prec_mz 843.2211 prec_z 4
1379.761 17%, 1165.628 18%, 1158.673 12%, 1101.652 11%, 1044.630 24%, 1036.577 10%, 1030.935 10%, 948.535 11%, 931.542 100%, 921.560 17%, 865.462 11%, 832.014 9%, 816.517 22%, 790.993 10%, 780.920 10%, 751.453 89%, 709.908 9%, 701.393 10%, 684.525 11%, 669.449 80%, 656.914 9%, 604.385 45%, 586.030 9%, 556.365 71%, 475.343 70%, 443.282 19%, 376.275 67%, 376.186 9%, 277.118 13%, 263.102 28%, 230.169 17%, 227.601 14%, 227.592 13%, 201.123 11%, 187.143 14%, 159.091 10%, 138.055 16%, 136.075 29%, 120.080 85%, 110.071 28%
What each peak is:
  120.080 Imm-F
  201.123 int. SI
  230.169 intact tag
  263.102 int. FD
  277.118 int. FE
  376.186 int. IFD
  376.275 y1
  443.282 b2
  475.343 y2
  556.365 b3
  604.385 y3
  669.449 b4
  751.453 y4
  816.517 b5
  921.560 y6
  931.542 b6
  1036.577 y7
  1044.630 b7
  1101.652 b8
  1158.673 b9
  1165.628 y8
  1379.761 y10
Assignment: [+229.1629]-NVLIFDLGGGTFDVSILTIEDGIFEVK[+229.1629]
Estimated confidence: firm
PTMs: a TMT 6/10/11-plex tag on the N-terminus and a TMT 6/10/11-plex tag on K27
Molecular formula: C151[13C]8H251N31[15N]2O46
Mass error: +0.8 ppm
Share of listed intensity explained: 78%
Cleavages seen: 16 of 26
Observed mass: 3368.855 Da

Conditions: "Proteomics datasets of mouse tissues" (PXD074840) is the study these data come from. The biological material was derived from Mus musculus. Experimental condition: strain: C57BL/6N; sex: male and female mixed in TMT set. The sample was digested using trypsin. The instrument was Orbitrap Exploris 240, and the fragmentation method was HCD.